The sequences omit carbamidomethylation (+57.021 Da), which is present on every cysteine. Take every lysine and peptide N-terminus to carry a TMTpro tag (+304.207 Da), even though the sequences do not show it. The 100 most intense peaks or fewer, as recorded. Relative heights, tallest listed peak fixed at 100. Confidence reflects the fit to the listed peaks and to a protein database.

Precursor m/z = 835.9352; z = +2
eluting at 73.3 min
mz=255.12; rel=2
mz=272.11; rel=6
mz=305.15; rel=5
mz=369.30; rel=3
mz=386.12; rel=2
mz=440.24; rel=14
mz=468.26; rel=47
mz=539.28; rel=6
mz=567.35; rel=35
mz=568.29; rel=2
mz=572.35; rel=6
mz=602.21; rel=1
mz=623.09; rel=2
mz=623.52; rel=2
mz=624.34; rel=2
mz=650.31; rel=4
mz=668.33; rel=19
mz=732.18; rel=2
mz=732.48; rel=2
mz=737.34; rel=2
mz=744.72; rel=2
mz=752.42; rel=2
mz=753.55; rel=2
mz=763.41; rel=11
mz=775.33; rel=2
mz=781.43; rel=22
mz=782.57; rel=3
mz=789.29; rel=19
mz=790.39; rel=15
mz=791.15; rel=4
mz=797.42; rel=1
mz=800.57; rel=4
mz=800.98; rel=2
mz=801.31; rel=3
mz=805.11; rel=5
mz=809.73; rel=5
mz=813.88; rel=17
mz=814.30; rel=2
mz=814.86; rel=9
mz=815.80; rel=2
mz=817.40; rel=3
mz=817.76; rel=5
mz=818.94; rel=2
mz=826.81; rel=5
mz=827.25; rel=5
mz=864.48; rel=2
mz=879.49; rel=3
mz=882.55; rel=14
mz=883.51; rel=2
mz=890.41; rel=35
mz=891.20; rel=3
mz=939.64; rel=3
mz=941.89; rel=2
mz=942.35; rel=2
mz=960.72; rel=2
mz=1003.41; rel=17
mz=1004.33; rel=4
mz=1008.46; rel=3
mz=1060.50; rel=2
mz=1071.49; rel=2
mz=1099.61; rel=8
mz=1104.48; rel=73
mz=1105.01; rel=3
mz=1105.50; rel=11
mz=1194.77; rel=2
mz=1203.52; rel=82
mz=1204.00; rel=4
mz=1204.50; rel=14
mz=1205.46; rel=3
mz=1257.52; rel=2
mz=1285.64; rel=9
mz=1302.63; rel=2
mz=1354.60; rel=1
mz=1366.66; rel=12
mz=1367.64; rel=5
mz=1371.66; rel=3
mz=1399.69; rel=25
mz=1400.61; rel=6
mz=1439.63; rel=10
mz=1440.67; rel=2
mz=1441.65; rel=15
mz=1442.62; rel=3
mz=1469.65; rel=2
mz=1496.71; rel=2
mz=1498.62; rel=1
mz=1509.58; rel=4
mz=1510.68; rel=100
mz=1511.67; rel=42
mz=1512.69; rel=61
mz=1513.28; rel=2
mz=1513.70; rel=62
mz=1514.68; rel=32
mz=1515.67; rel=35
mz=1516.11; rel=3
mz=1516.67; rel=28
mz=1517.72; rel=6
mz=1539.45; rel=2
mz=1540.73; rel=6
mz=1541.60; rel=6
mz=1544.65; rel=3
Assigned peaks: y2 at 272.11; a1 at 440.24; b1 at 468.26; a2 at 539.28; b2 at 567.35; b2 13C at 568.29; y4 at 572.35; b3-H2O at 650.31; b3 at 668.33; b4-H2O at 763.41; b4 at 781.43; b4 13C at 782.57; y6 at 789.29; b5-H2O at 864.48; b5 at 882.55; b5 13C at 883.51; y7 at 890.41; b6 at 939.64; y8 at 1003.41; y8 13C at 1004.33; b7 at 1099.61; y9 at 1104.48; y10 at 1203.52; b8 at 1285.64; a9 at 1371.66; b9 at 1399.69; b9 13C at 1400.61; b10 at 1496.71
First choice: YVTITGCWNPR - near certain, 99%
PTMs: only the fixed ones
Error: -0.8 ppm
Bonds covered: 10 of 10
Protein: Geranyl diphosphate 2-C-methyltransferase (KY5_0685, A0A291Q2F3)

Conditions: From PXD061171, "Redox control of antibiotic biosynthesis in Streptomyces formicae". This sample is of Streptomyces formicae origin. Conditions of this sample: material: whole-cell biomass; medium: SFM agar; time: 5 days growth. The digesting enzyme was trypsin. Instrument: Orbitrap Eclipse, CID. Fragment masses are of low resolution, good to about 0.5 m/z.